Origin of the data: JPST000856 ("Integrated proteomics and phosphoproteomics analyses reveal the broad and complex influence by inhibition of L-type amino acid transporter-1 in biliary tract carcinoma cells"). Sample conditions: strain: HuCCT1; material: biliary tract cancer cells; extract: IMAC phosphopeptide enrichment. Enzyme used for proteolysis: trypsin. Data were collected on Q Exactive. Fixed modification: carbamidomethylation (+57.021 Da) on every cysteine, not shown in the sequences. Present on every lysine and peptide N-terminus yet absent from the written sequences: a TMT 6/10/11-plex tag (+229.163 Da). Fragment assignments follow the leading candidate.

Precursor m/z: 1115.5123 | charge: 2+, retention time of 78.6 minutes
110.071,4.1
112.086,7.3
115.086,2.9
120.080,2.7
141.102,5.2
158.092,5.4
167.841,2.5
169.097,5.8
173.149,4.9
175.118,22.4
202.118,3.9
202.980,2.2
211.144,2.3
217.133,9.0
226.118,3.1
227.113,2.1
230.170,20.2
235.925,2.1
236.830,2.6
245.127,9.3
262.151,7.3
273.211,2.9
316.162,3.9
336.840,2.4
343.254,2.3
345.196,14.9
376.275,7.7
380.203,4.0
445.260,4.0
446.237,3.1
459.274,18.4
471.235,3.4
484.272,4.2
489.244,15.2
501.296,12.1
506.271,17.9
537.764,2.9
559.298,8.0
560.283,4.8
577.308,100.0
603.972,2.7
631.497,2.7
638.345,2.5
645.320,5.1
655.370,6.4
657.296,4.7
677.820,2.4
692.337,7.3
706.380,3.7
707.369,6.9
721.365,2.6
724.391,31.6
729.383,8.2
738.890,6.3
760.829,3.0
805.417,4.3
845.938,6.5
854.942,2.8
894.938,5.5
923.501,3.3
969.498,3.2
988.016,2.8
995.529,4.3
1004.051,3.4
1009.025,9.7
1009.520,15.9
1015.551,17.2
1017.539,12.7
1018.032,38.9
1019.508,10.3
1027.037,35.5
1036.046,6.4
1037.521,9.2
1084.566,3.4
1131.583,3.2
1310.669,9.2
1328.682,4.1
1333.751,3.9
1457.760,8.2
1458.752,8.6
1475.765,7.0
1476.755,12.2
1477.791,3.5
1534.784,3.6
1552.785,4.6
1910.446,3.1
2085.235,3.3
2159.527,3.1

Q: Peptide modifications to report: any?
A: Yes. Modification list: phosphorylation on S5 and phosphorylation on S8.

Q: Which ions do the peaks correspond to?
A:
175.118,y1+ +R
262.151,y2+ +S
506.271,y4+ +PF
577.308,y5+ +A
692.337,y6+ +D
805.417,y7+ +L
1015.551,y9+ +PL
345.196,b1+ +D
501.296,b2+ +R
655.370,b4+ +PG
158.092,y1-NH3+
489.244,y4-NH3+
559.298,y5-H2O+
560.283,y5-NH3+
1084.566,y10-H3PO4+
1310.669,y12-H3PO4+
484.272,b2-NH3+
638.345,b4-NH3+
724.391,b5-H3PO4+
141.102,int AP-CO
169.097,int AP
211.144,int PL
217.133,int PF-CO
245.127,int PF
316.162,int APF
112.086,imm R-NH3
120.080,imm F
230.170,intact tag

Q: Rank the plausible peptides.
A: DRPGS(ph)PES(ph)PLLDAPFSR (firm)

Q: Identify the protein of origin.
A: Protein Shroom3 (SHROOM3, Q8TF72), residues 906 to 922.

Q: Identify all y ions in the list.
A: y1, y2, y4, y5, y6, y7 and y9.

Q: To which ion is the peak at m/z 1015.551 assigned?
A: At m/z 1015.551: y9+, corresponding to the last 9 residues (PLLDAPFSR), charge 1+.

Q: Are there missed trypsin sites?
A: No site was missed.